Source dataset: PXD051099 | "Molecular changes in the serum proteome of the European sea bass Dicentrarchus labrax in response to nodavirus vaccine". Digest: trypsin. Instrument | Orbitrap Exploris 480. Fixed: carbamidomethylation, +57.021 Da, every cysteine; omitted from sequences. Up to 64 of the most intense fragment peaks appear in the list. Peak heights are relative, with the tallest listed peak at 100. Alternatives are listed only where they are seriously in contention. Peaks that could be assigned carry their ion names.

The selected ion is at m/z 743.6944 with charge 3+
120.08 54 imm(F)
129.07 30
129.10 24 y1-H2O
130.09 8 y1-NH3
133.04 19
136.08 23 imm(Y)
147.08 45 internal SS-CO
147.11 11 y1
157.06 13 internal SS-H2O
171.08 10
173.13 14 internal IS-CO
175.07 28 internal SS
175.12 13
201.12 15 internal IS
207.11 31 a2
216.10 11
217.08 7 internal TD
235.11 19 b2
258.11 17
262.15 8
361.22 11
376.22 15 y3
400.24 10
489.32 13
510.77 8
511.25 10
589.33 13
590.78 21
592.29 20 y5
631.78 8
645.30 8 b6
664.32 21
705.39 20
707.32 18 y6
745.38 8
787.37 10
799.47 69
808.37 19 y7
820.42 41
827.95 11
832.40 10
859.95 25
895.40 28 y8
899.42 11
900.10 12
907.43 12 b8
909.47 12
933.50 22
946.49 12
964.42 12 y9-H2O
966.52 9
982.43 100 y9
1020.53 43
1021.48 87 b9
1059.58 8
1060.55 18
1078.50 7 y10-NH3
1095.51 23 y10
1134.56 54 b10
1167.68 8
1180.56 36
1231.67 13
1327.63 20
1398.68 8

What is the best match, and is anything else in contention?
SFVSSHVYNIISSTDSETQK (0.99)

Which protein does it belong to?
Vitellogenin domain-containing protein (pum2, A0A8C4GTF6), residues 558 to 577.

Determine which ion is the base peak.
m/z 982.43 is labelled y9, which refers to the last 9 residues (SSTDSETQK), charge 1+.